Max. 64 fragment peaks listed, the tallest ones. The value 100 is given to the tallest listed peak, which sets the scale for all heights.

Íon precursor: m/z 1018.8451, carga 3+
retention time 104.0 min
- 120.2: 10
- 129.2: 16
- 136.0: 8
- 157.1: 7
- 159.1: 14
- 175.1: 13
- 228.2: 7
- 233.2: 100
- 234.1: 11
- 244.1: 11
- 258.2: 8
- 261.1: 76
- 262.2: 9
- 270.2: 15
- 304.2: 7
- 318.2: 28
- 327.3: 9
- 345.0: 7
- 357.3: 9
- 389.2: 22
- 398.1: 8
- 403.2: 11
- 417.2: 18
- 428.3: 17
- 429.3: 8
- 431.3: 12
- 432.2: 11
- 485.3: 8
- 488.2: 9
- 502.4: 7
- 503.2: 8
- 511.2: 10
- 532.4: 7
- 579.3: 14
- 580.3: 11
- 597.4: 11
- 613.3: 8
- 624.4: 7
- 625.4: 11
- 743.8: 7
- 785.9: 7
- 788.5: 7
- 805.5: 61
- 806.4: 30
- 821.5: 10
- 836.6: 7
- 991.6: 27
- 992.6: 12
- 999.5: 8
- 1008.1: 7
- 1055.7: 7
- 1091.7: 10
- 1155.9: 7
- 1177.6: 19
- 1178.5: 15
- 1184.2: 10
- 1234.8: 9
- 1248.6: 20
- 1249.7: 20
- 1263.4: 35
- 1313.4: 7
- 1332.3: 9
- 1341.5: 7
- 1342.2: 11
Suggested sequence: IFLGVGTGEALNEIATGYAGEWPEFKER
Match probability: 99%
Mods: none
Molecular formula: C140H208N34O43
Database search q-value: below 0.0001
From protein: F420-dependent glucose-6-phosphate dehydrogenase (fgd, A0QQJ4)
Residues: 101-128
Organism: Mycolicibacterium smegmatis
Residues the ladder does not order: I1-F2, E9-A10, L11-Y18, G20-E21, P23-E24
Peak assignments: imm(Y) 136.0, y(1)-H2O 157.1, imm(W) 159.1, y(1) 175.1, a(2) 233.2, b(2) 261.1, y(2) 304.2, a(4) or y(6)++ 403.2, b(4) 431.3, y(3) 432.2, a(5) 502.4, y(4) 579.3, y(6)-NH3 788.5, y(6) 805.5, y(6) isotope 806.4, y(7) 991.6, y(7) isotope 992.6, y(18)++ 1055.7, y(20)++ 1155.9, y(9) 1177.6, y(9) isotope 1178.5, y(21)++ 1184.2, y(22)++ 1234.8, y(10) 1248.6, y(23)++ 1263.4, y(25)-H2O++ 1332.3, y(25)++ 1341.5

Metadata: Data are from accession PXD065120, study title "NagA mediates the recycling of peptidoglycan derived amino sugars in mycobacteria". Species: Mycolicibacterium smegmatis. Sample conditions: material: whole cells; medium: Middlebrook 7H9; time: mid-exponential phase (OD600 0.8); genotype: nagA deletion mutant. The digest was prepared with trypsin. The data come from Orbitrap Fusion. The fragment scans are low resolution (about ±0.5 m/z).